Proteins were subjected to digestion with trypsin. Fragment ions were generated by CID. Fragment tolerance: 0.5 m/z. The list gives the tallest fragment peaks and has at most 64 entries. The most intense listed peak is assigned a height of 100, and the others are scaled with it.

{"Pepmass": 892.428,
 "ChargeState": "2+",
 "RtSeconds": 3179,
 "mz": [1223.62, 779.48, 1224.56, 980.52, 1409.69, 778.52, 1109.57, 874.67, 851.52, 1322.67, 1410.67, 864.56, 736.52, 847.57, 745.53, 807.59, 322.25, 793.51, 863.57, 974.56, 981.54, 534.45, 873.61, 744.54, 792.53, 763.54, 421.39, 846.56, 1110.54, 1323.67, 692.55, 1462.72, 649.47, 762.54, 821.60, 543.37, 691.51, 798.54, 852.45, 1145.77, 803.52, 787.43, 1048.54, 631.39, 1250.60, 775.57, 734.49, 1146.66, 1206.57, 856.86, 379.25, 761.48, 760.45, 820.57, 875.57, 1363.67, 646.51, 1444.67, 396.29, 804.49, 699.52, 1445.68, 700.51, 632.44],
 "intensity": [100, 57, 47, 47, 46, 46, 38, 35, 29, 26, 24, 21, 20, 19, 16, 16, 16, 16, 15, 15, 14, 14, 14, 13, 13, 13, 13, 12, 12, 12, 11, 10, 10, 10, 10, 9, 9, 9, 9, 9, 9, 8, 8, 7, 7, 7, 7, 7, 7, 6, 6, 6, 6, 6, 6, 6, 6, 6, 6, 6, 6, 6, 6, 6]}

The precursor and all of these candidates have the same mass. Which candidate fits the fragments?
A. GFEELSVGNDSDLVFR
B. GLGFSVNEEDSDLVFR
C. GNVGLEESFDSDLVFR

B, which is GLGFSVNEEDSDLVFR.

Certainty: very strong
Interpreted peaks: 1223.62 = y10; 1224.56 = y10 isotope; 980.52 = y8; 1409.69 = y12; 1109.57 = y9; 851.52 = y7; 1322.67 = y11; 1410.67 = y12 isotope; 736.52 = y6; 807.59 = y14++; 322.25 = y2; 981.54 = y8 isotope; 534.45 = y4; 421.39 = y3; 1110.54 = y9 isotope; 1323.67 = y11 isotope; 1462.72 = b14; 649.47 = y5; 543.37 = b6-H2O; 798.54 = y14-H2O++; 852.45 = y7 isotope; 787.43 = b8-NH3; 1048.54 = b10; 631.39 = y5-H2O; 1250.60 = b12; 1206.57 = y10-NH3; 1363.67 = b13; 1444.67 = b14-H2O; 804.49 = b8